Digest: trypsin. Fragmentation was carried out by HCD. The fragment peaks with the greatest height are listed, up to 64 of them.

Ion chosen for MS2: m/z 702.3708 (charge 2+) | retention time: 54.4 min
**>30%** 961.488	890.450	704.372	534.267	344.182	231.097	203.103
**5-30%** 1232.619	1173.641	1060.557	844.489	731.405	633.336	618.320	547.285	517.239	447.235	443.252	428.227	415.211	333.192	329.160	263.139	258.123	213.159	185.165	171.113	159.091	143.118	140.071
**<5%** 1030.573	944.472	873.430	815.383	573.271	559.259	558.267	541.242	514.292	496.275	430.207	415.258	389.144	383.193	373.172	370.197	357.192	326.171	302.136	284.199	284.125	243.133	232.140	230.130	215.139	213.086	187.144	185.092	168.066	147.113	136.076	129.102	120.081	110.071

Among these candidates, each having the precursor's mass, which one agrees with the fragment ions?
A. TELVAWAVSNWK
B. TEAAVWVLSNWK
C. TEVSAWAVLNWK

Pick A, TELVAWAVSNWK. A count of matched b and y ions gives 14 for A, 8 for B and 5 for C.

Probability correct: 0.99
Ion assignments:
y1-H2O	129.102
int. VA-CO	143.118
y1	147.113
immonium W	159.091
int. VA	171.113
int. LV-CO	185.165
a2	203.103
b2-H2O	213.086
int. LV	213.159
int. EL-CO	215.139
int. AW-CO	230.130
b2	231.097
int. EL	243.133
int. AW	258.123
int. LVA	284.199
b3-H2O	326.171
int. AWA	329.160
y2	333.192
b3	344.182
int. VAW	357.192
a4	415.258
int. VAWA	428.227
y3-NH3	430.207
b4	443.252
y3	447.235
b5-H2O	496.275
b5	514.292
y4-NH3	517.239
y4	534.267
y5	633.336
y6	704.372
y7-NH3	873.430
y7	890.450
y8	961.488
y9	1060.557
y10	1173.641